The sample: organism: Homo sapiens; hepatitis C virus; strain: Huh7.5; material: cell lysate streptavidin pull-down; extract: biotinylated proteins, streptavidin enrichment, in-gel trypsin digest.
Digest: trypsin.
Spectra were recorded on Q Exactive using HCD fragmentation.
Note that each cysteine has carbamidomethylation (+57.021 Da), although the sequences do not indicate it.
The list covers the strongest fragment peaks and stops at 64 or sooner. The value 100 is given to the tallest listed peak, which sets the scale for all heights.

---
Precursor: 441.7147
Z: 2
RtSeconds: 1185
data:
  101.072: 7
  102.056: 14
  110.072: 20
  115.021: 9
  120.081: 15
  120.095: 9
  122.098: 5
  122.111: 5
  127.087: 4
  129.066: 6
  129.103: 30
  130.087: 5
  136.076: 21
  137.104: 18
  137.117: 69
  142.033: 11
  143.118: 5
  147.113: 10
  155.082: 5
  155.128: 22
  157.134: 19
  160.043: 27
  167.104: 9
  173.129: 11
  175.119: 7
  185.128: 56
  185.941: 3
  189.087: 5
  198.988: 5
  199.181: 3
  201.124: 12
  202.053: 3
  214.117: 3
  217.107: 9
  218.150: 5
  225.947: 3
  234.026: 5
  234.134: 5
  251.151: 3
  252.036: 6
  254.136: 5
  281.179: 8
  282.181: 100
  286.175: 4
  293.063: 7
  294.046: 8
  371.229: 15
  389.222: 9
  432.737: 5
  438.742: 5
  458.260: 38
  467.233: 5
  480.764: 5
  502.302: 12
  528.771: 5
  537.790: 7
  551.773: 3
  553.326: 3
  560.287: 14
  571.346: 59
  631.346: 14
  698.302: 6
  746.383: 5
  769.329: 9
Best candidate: IADDADPR(+10.01) (probable)
Elemental formula: C29[13C]6H57N7[15N]4O15; Intensity explained: 23%; Bonds covered: 4 of 7; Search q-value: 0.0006; From protein: Zinc finger CCCH-type antiviral protein 1 (ZC3HAV1, Q7Z2W4); Location: 478-485; Measured neutral mass: 881.415 Da; Stretches of unproven order: D3-D6
Peak identities: y2 = 282.181, b2 = 185.128, a2 = 157.134, y7 = 769.329, b7 = 698.302